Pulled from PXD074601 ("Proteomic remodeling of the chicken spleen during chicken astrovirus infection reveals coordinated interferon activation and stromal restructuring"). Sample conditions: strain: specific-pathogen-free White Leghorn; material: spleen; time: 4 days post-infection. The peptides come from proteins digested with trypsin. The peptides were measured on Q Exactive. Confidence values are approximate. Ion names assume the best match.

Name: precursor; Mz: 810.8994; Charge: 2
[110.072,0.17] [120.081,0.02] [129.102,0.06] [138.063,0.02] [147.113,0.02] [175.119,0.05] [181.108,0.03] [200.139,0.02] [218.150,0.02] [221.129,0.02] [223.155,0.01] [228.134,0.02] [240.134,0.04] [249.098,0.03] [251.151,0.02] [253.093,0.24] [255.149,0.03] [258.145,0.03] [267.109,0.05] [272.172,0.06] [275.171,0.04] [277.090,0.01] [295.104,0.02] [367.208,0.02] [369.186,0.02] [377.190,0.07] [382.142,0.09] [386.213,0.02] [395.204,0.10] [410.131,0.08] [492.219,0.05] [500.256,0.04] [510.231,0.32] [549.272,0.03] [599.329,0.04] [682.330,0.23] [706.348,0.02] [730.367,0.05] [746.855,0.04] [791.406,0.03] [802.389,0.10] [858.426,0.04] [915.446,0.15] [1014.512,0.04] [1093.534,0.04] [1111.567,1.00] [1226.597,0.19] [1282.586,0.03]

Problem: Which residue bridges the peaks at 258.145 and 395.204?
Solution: The gap equals 137.059 and corresponds to histidine (H), which has a residue mass of 137.059.

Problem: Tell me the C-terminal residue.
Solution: Arginine, symbol R.

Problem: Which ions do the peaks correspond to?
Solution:
175.12: y_1 +R
272.17: y_2 +P
386.21: y_3 +N
500.26: y_4 +N
599.33: y_5 +V
730.37: y_6 +M
858.43: y_7 +Q
915.45: y_8 +G
1014.51: y_9 +V
1111.57: y_10 +P
1226.60: y_11 +D
682.33: y_12^2+ +H
746.86: y_13^2+ +E
258.15: b_2 +KE
395.20: b_3 +H
510.23: b_4 +D
706.35: b_6 +PV
369.19: y_3-NH3
240.13: b_2-H2O
377.19: b_3-H2O
492.22: b_4-H2O
367.21: a_3
802.39: parent-NH3^2+
249.10: int EH-H2O
253.09: int HD
267.11: int EH
110.07: imm(H)

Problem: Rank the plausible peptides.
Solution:
1. KEHDPVGQMVNNPR, 0.99

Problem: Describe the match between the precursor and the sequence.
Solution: The m/z should be 810.8992 in theory, so the error is +0.3 ppm.

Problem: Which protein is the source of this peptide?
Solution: Exportin-2 (CSE1L, A0A8V0ZVB3), residues 929 to 942.

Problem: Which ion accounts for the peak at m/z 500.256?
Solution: Ion: y_4. m/z: 500.256. Corresponds to the last 4 residues (NNPR), charge 1+.

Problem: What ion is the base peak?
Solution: m/z 1111.567 = y_10; the last 10 residues (PVGQMVNNPR), charge 1+.